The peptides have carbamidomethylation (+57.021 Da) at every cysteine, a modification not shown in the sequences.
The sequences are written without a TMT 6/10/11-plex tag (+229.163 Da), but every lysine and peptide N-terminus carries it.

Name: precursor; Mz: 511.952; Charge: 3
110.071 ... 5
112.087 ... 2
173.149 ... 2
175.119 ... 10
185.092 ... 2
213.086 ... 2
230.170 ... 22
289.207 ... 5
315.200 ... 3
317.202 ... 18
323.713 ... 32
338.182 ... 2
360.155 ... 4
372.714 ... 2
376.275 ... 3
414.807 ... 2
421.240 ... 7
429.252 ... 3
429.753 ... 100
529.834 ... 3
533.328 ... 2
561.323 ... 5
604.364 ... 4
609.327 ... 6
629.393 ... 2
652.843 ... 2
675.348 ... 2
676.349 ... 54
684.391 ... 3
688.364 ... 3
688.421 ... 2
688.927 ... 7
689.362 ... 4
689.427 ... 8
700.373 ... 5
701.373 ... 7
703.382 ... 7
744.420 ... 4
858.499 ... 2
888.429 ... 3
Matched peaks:
175.12 → y(1) +R
323.71 → y(3)++ +NK
858.50 → y(5) +PD
429.75 → y(5)++
609.33 → y(8)++ +PFD
317.20 → b(1) +S
561.32 → b(3) +PF
676.35 → b(4) +D
888.43 → b(6) +PD
629.39 → y(3)-NH3
315.20 → y(3)-NH3++
744.42 → y(4)-NH3
372.71 → y(4)-NH3++
421.24 → y(5)-NH3++
289.21 → a(1)
533.33 → a(3)
185.09 → int. DP-CO
213.09 → int. DP
360.16 → int. PFD
684.39 → int. PDNK
112.09 → imm(R-NH3)
230.17 → tag ion
Candidate sequences:
  SPFDPDNKR (99%)
Modifications: only the fixed ones; Calculated mass: 1532.8353 Da; Intensity explained: 80%; Cleavages seen: 5 of 8

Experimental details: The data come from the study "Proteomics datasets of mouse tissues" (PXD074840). Species sampled: Mus musculus. Conditions of this sample: strain: C57BL/6N; sex: male and female mixed in TMT set. Cleavage enzyme: trypsin. Setup: Orbitrap Exploris 240, HCD.